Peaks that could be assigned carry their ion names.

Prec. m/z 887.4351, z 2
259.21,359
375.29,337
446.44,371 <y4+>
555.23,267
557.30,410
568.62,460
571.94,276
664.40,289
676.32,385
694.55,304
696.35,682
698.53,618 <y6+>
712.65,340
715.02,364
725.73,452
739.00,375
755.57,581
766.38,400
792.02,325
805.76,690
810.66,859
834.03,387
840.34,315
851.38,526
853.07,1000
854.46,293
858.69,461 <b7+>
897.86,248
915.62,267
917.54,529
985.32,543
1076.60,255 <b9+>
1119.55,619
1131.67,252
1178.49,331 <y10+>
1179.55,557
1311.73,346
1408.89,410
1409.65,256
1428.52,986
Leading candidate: HTLLMFDAFHDVAEK (confidence 90%)
Modifications: none | Theoretical neutral mass: 1772.8556 Da | Error: +0.0 ppm | Intensity explained: 11% | Backbone bonds with an ion: 4 of 14 | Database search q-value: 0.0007 | Observed mass: 1772.856 Da | Order not shown by the fragments: H1-M5, F6-D7, A8-F9, H10-D11, V12-K15

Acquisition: The peptides come from proteins digested with trypsin. Spectra were acquired on LTQ Orbitrap Velos. The fragment scans are low resolution (about ±0.5 m/z).